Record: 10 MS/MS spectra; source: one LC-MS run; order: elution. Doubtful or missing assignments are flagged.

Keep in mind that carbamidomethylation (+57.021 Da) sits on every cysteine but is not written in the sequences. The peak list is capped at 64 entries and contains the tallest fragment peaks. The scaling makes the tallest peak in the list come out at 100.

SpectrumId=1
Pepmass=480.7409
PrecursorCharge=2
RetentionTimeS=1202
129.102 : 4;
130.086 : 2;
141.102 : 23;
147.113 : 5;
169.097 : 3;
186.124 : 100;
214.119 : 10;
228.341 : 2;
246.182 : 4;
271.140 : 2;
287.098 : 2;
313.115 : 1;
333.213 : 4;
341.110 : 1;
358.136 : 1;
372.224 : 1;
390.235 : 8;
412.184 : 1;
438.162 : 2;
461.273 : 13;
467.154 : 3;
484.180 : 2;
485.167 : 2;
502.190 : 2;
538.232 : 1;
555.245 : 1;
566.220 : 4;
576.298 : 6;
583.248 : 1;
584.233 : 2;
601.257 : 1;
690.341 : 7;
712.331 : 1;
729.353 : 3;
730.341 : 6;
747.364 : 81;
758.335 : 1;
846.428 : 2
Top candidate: NVAESAANGK
Probability correct: 0.50
Matched peaks: 129.102 y1-H2O; 130.086 y1-NH3; 147.113 y1; 186.124 a2; 214.119 b2; 555.245 b6-NH3; 729.353 y8-H2O; 730.341 y8-NH3; 747.364 y8; 846.428 y9

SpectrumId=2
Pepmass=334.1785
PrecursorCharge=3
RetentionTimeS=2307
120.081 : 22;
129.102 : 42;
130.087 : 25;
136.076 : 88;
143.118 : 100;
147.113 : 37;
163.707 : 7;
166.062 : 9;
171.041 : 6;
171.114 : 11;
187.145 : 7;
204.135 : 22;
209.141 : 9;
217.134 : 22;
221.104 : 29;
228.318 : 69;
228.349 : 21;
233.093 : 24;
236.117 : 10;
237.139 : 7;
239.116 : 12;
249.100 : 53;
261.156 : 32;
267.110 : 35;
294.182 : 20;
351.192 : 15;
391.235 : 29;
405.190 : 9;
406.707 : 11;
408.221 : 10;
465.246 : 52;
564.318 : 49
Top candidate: GLEHVGFGGK
Probability correct: 0.99
Matched peaks: 120.081 imm. F; 129.102 y1-H2O; 130.087 y1-NH3; 143.118 a2; 147.113 y1; 171.114 b2; 204.135 y2; 239.116 internal EH-CO; 249.100 internal EH-H2O; 261.156 y3; 267.110 internal EH; 351.192 y7++; 406.707 y8-H2O++; 408.221 y4; 465.246 y5; 564.318 y6

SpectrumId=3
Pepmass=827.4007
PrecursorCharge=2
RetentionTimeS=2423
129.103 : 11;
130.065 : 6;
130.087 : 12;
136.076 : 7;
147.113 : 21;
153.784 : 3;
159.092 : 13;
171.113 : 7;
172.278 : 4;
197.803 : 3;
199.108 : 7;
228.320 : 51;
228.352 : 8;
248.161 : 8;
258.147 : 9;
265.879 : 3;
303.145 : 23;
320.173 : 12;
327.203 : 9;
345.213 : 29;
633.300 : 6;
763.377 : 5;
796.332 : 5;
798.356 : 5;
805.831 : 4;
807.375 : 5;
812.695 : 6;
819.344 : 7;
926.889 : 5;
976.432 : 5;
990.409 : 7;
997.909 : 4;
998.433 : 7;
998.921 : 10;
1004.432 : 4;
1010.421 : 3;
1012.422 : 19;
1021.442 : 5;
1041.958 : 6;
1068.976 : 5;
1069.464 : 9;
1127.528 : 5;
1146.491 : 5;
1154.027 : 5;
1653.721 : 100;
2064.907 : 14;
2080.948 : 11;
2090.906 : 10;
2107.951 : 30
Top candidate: unidentified

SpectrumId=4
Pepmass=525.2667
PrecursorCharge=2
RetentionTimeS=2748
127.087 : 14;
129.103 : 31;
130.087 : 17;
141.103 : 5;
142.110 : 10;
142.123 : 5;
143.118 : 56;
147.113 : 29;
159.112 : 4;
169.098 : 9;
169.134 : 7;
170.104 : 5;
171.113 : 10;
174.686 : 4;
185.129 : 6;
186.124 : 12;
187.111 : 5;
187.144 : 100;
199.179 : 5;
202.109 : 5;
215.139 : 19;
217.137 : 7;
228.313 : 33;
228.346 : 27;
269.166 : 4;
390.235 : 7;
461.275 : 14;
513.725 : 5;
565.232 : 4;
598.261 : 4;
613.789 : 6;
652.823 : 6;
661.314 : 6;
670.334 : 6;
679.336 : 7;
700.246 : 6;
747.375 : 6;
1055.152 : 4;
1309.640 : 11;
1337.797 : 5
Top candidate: unassigned

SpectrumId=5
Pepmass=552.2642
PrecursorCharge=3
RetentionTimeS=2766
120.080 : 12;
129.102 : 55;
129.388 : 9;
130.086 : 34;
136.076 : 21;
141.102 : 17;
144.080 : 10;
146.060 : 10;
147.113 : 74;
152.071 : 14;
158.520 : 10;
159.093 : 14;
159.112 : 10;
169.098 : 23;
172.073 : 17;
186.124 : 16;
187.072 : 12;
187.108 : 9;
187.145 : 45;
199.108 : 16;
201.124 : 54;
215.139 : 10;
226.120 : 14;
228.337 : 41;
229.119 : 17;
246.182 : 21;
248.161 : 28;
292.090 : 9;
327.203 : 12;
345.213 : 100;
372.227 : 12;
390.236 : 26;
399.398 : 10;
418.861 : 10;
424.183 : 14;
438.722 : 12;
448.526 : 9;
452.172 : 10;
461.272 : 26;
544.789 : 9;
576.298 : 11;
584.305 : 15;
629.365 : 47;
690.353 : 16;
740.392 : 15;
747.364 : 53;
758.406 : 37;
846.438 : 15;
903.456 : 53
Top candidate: no reliable match

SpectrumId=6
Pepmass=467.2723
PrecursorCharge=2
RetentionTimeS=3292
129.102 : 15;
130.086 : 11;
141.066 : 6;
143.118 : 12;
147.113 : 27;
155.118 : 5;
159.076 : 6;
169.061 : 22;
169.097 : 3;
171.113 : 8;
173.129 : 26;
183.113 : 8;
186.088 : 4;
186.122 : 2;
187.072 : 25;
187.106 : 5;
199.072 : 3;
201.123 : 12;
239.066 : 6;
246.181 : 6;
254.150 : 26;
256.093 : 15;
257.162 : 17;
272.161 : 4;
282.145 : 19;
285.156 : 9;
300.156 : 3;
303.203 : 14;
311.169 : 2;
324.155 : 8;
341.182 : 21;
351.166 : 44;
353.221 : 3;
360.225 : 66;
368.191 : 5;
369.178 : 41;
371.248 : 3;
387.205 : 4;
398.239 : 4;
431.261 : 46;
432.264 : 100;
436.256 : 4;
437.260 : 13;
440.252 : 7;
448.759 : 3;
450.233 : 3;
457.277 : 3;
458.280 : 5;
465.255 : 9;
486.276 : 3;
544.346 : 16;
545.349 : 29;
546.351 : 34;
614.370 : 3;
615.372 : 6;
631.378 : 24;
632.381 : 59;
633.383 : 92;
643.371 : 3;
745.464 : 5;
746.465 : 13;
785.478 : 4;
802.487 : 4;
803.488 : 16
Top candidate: no confident match

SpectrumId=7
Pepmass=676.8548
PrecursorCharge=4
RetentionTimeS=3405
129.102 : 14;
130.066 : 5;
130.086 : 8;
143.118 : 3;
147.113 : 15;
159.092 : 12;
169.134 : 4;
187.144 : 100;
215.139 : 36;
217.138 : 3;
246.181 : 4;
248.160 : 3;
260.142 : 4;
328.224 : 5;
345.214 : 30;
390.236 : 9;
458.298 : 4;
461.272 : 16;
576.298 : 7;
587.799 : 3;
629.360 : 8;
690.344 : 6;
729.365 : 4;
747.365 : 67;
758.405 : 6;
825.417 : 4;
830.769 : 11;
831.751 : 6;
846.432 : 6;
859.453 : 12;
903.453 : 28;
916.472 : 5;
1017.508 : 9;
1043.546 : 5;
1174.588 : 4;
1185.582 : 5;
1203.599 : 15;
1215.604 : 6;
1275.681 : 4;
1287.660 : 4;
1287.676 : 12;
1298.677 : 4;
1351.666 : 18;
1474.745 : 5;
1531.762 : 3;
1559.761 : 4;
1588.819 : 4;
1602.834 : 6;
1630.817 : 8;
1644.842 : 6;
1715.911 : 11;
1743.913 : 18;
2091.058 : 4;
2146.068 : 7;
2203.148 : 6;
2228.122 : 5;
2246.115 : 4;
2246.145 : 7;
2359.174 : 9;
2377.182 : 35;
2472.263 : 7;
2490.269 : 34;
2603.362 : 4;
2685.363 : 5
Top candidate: not identified

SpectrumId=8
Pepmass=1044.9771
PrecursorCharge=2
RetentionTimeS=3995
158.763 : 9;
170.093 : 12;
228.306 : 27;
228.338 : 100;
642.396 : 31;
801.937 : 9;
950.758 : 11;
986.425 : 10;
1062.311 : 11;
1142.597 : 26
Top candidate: DEPDYNNVNAEGEPGIVTR
Probability correct: 0.60
Matched peaks: 642.396 y6; 1142.597 y11

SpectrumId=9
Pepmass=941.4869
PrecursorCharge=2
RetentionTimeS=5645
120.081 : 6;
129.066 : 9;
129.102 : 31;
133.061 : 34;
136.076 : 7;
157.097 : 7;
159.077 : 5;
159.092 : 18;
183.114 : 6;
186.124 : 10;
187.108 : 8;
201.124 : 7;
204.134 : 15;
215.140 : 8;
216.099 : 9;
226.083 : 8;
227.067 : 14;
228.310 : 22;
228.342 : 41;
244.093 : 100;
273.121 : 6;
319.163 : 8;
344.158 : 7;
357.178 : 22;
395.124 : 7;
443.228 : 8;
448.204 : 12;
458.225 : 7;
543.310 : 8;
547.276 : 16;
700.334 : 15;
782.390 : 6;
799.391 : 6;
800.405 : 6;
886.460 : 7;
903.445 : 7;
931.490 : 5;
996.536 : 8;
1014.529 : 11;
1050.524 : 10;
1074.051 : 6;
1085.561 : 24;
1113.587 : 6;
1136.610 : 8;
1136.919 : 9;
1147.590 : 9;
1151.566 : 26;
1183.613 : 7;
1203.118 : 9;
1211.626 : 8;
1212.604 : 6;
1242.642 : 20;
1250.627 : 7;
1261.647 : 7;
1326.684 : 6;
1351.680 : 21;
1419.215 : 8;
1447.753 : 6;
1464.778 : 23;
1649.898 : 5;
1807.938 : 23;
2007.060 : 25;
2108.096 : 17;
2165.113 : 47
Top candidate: no reliable match

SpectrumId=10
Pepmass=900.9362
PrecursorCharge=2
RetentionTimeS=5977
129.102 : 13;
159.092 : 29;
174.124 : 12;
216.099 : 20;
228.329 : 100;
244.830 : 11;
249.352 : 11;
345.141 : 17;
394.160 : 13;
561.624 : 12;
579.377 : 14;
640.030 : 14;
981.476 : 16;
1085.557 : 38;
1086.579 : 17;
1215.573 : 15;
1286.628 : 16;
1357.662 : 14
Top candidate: SQEVAASFAYDVSDALK
Probability correct: 0.90
Matched peaks: 129.102 y1-H2O; 216.099 b2; 345.141 b3; 981.476 y9; 1215.573 y11; 1286.628 y12; 1357.662 y13

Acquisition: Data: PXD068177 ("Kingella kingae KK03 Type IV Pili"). Organism(s): Kingella kingae PYKK081. Proteomic identification of proteins in purified type IV pili from wild-type Kingella kingae strain KK03, used to find the minor pilins that make up the pilus. A single pilus preparation was analysed; the rest of the study used genetics, adherence, motility and transformation assays. Sample details: strain: KK03; genotype: wild type; material: purified type IV pili; medium: chocolate agar. Enzyme: trypsin. These spectra were measured on Orbitrap Exploris 480.